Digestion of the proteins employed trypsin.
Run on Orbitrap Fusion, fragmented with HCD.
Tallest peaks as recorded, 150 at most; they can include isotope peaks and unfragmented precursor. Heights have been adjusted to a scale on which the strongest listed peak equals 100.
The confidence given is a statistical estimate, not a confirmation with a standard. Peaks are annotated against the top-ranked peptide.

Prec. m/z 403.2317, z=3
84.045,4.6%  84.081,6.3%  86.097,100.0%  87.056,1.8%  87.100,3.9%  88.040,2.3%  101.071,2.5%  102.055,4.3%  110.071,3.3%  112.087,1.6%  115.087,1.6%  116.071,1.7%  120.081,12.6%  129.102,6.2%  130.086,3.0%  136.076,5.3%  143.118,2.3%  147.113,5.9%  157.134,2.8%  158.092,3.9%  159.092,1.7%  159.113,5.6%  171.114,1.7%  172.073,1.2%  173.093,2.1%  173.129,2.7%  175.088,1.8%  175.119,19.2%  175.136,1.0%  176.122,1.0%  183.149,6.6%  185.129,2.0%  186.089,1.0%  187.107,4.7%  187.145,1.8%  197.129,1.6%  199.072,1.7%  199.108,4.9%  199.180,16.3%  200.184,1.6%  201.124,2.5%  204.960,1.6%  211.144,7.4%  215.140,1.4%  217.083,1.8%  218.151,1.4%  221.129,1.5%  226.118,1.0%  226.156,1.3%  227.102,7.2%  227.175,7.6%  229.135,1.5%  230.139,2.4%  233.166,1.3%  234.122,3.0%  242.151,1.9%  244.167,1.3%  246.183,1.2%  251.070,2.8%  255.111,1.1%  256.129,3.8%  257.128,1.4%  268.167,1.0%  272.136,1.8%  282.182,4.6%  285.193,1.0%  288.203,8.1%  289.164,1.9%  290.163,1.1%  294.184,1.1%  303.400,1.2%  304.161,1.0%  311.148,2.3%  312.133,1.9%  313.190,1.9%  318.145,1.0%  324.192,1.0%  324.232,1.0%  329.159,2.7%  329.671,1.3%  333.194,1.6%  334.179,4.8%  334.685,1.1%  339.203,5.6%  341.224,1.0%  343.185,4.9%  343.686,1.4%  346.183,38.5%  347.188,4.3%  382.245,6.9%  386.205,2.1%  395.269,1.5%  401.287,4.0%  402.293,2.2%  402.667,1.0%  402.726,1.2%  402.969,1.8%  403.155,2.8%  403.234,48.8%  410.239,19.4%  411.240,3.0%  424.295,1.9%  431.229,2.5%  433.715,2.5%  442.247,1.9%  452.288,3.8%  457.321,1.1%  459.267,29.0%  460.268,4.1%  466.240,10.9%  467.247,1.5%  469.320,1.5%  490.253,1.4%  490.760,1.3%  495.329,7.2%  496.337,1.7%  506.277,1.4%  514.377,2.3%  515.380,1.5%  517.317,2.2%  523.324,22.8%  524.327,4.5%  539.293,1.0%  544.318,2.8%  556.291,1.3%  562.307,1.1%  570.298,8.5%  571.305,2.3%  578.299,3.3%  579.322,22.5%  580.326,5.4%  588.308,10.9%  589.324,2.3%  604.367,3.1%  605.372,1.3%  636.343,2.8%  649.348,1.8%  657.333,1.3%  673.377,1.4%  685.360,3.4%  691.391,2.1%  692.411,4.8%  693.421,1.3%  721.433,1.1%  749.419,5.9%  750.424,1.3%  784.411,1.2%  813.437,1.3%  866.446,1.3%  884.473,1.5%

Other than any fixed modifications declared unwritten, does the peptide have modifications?
No reportable modification.

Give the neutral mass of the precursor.
1206.673 Da, obtained as 3 × (m/z − 1.00728).

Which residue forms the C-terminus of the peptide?
R (arginine).

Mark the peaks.
175.119  y1+ +R
289.164  y2+ +N
346.183  y3+ +G
459.267  y4+ +I
230.139  y4++
588.308  y5+ +E
685.360  y6+ +P
343.185  y6++
211.144  b2+ +IP
324.232  b3+ +L
395.269  b4+ +A
452.288  b5+ +G
523.324  b6+ +A
749.419  b8+ +PE
158.092  y1-NH3+
272.136  y2-NH3+
329.159  y3-NH3+
442.247  y4-NH3+
570.298  y5-H2O+
334.179  y6-H2O++
866.446  y9-H2O+
539.293  y11-NH3++
183.149  a2+
424.295  a5+
495.329  a6+
403.234  precursor+++
143.118  internal IG-CO
157.134  internal LA-CO
171.114  internal IG
172.073  internal GN
185.129  internal LA
199.108  internal PE-CO
226.118  internal GAP
227.102  internal PE
242.151  internal LAG
282.182  internal PLA
339.203  internal PLAG
410.239  internal PLAGA
84.045  imm(E-H2O)
86.097  imm(L/I)
87.056  imm(N)
102.055  imm(E)
112.087  imm(R-NH3)
87.100  imm(L/I) isotope
176.122  y1+ isotope
343.686  y6++ isotope
347.188  y3+ isotope
411.240  internal PLAGA isotope
460.268  y4+ isotope
496.337  a6+ isotope
524.327  b6+ isotope
571.305  y5-H2O+ isotope
750.424  b8+ isotope

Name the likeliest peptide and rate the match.
IPLAGAPEIGNR
Assignment confidence: very strong

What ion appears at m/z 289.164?
The ion at m/z 289.164 is y2+, corresponding to the last 2 residues (NR), charge 1+.

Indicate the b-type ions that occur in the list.
b2, b3, b4, b5, b6 and b8.